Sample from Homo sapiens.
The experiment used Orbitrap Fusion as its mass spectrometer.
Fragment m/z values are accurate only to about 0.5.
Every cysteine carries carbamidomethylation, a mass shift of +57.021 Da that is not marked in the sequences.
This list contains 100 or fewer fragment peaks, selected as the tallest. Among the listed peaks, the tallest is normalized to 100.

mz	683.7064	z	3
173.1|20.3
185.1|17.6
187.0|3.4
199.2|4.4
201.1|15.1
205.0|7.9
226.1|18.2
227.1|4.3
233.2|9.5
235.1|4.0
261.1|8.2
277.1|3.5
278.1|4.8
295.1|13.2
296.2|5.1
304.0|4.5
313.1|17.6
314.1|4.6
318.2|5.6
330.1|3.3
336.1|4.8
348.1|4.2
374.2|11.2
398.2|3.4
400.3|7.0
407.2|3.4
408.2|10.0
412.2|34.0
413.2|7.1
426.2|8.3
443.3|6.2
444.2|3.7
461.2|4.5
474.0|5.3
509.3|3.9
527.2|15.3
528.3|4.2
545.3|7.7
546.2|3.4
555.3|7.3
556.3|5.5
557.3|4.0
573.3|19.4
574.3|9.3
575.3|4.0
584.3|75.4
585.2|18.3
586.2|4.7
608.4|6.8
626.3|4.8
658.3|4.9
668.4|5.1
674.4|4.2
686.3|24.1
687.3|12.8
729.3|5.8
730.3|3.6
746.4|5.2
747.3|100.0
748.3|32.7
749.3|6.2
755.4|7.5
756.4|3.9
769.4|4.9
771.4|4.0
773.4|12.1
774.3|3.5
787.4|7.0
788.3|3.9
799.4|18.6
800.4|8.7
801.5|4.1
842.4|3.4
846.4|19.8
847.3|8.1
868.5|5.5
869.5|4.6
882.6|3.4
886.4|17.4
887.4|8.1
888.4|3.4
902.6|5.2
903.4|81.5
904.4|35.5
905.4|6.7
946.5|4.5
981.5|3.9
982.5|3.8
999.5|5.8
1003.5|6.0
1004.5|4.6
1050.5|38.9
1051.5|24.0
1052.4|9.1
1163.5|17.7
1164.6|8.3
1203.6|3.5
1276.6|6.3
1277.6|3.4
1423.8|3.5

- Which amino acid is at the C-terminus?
  It is arginine (R).

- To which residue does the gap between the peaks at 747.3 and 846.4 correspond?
  The peaks are 99.1 apart, matching valine (V) with residue mass 99.1.

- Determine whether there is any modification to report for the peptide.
  Yes, the peptide is modified: a heavy SILAC label on R18.

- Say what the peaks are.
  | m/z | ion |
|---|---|
| 173.1 | a2 |
| 185.1 | y1 |
| 201.1 | b2 |
| 295.1 | y2-H2O |
| 313.1 | y2 |
| 374.2 | y6++ |
| 398.2 | a4 |
| 408.2 | b4-H2O |
| 412.2 | y3 |
| 413.2 | y3 isotope |
| 426.2 | b4 |
| 509.3 | y4-H2O |
| 527.2 | y4 |
| 528.3 | y4 isotope |
| 584.3 | y5 |
| 585.2 | y5 isotope |
| 608.4 | b6-H2O |
| 626.3 | b6 |
| 729.3 | y6-H2O |
| 747.3 | y6 |
| 748.3 | y6 isotope |
| 755.4 | b7-H2O |
| 773.4 | b7 |
| 774.3 | b7 isotope |
| 846.4 | y7 |
| 847.3 | y7 isotope |
| 868.5 | b8-H2O |
| 886.4 | b8 |
| 887.4 | b8 isotope |
| 903.4 | y8 |
| 904.4 | y8 isotope |
| 981.5 | b9-H2O |
| 999.5 | b9 |
| 1050.5 | y9 |
| 1051.5 | y9 isotope |
| 1163.5 | y10 |
| 1164.6 | y10 isotope |
| 1203.6 | b11 |
| 1276.6 | y11 |
| 1277.6 | y11 isotope |
| 1423.8 | y12 |

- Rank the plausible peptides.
    VTPQSLFILFGVYGDVQR(+10) 0.99

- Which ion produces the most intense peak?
  You are looking at y6 at m/z 747.3, which corresponds to the last 6 residues (YGDVQR), charge 1+.

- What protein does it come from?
  Polypyrimidine tract-binding protein 1 (PTBP1, P26599), residues 375 to 392.